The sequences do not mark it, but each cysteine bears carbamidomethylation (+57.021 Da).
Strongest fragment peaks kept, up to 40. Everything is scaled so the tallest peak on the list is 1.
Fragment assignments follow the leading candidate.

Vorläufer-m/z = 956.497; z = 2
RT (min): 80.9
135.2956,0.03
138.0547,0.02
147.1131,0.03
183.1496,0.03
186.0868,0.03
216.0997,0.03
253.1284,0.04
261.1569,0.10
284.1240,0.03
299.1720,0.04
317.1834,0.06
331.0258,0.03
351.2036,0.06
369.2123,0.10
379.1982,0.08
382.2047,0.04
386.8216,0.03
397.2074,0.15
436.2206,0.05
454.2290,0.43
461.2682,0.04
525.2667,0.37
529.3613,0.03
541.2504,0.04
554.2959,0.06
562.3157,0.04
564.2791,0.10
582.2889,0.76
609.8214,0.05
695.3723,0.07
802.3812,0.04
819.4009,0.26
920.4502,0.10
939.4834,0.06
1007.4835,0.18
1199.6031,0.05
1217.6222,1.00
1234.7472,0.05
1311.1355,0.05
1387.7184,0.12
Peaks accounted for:
147.1131	y1
261.1569	y2
461.2682	y4
562.3157	y5
819.4009	y7
920.4502	y8
1007.4835	y9
1217.6222	y11
1387.7184	y13
284.1240	b3
397.2074	b4
454.2290	b5
525.2667	b6
582.2889	b7
695.3723	b8
802.3812	y7-NH3
1199.6031	y11-H2O
379.1982	b4-H2O
436.2206	b5-H2O
564.2791	b7-H2O
369.2123	a4
554.2959	a7
186.0868	internal-GAG
299.1720	internal-LGAG
Candidates, best first:
1) [Gln->pyro-Glu]-QATLGAGLPISTPCTTVNK: secure, 99%
Modifications: cyclisation to pyroglutamate on the N-terminus; Matched intensity: 87%; From protein: Acetyl-CoA acetyltransferase, mitochondrial (Acat1, Q8QZT1); Location: 103-121

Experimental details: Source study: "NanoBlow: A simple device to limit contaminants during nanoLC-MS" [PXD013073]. In terms of species, the sample is from Mus musculus. Sample details: material: brain tryptic digest; dose: 100 ng peptide injected. The protease here was trypsin. The instrument in this experiment was Q Exactive; ions were fragmented by HCD.